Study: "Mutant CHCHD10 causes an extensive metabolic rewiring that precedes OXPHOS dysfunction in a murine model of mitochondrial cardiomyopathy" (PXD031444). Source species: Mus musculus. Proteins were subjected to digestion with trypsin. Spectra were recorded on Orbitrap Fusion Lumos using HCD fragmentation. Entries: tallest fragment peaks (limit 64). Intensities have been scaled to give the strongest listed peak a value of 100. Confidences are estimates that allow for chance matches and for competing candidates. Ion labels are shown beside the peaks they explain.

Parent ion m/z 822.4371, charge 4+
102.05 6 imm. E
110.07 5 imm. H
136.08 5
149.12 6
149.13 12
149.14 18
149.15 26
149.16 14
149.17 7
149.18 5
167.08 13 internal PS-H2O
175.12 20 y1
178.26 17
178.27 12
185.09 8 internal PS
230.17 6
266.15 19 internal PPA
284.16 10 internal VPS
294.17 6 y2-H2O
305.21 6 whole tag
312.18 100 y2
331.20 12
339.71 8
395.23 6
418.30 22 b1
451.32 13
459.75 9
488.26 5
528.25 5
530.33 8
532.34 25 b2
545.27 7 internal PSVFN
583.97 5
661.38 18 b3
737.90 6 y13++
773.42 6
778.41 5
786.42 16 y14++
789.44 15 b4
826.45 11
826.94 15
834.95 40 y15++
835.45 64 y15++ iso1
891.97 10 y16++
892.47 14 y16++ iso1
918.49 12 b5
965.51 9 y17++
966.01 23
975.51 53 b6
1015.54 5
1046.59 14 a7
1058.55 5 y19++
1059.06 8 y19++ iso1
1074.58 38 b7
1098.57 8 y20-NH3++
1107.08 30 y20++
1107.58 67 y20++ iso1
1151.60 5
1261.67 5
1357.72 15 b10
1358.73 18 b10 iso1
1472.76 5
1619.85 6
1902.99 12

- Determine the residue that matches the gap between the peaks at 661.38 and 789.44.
  The difference is 128.06, which corresponds to glutamine (Q), residue mass 128.06.

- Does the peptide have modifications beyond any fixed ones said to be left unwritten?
  Yes. The peptide carries the following: a TMTpro tag on the N-terminus.

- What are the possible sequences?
  [TMTpro]-LNEQEGVPSVFNPPPARPLQVNTADHR (prob. 99%)